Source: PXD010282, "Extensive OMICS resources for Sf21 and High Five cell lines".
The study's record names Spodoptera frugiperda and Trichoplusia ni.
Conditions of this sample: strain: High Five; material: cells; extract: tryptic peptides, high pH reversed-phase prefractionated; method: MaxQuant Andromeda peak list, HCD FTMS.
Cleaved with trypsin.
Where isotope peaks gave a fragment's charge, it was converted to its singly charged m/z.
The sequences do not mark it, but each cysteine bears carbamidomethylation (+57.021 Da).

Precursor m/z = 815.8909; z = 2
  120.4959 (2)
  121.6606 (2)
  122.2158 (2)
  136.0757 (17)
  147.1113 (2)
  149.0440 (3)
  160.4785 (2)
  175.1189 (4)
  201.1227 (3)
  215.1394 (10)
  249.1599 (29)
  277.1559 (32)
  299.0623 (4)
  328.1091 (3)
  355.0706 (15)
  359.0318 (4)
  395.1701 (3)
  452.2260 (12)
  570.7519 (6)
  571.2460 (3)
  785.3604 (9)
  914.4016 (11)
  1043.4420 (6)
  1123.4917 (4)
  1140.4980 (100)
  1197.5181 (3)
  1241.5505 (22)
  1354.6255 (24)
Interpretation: YLLTPEEFADYNR
Confidence in the match: 99%
Modified residues: none; Chemical formula: C75H107N17O24; Error: -0.1 ppm; Bonds covered: 8 of 12; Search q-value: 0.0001; Residues whose order the peaks leave open: Y1-L2, F8-D10, Y11-N12
Marked peaks:
| m/z | ion |
|---|---|
| 1140.50 | y9 |
| 277.16 | b2 |
| 249.16 | a2 |
| 1354.63 | y11 |
| 1241.55 | y10 |
| 136.08 | Y immonium |
| 452.23 | y3 |
| 914.40 | y7 |
| 215.14 | int. LT |
| 785.36 | y6 |
| 1043.44 | y8 |
| 570.75 | y9^2 |
| 175.12 | y1 |